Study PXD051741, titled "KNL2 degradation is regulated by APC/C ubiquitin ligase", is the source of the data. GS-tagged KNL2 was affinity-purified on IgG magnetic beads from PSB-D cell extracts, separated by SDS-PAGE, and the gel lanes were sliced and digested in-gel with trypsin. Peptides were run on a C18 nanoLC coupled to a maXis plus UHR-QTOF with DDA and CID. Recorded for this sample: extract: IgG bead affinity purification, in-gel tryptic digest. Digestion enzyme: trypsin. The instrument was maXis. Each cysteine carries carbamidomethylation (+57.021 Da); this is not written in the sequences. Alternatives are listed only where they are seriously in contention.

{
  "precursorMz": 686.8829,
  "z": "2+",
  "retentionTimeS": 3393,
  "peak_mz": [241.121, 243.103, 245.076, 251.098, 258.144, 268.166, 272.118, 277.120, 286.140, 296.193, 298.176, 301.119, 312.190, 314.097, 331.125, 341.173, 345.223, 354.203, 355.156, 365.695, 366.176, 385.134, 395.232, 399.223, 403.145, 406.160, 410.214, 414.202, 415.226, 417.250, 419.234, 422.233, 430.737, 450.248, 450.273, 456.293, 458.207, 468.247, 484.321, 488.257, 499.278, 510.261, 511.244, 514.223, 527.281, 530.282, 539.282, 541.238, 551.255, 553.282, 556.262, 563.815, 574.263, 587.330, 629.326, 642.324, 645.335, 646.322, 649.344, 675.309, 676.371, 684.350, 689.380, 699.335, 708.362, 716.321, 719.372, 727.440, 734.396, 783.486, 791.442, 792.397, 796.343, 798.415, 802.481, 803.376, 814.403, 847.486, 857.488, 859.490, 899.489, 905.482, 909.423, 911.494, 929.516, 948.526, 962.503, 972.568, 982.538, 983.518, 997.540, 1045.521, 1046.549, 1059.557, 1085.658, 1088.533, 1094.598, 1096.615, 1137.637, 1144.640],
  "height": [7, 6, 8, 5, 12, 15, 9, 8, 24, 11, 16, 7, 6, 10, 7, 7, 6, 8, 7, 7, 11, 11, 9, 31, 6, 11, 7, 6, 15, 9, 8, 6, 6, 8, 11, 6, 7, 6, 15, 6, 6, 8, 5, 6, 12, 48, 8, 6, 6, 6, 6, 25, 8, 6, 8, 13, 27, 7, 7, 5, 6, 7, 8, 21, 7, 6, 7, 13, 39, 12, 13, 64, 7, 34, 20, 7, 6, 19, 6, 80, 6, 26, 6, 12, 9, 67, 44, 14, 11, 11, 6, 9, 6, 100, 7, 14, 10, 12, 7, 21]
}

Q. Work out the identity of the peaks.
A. y3 +VAR = 345.223 | y6 +GNE = 645.335 | y7 +F = 792.397 | y8 +L = 905.482 | y9 +G = 962.503 | y10 +P = 1059.557 | y10^2 = 530.282 | b9 = 899.489 | b3-18 = 296.193 | b5-18 = 450.273 | int. LPG = 268.166 | int. SLP = 298.176

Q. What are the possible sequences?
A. ISLPGLFGNEVAR (prob. 99%)
Apparently also in the isolation window: DGILLPITQSVSK, 2+, precursor 685.90. Ions: b3 = 286.140 | b4 = 399.223 | y8 = 859.490 | y9 = 972.568 | y10 = 1085.658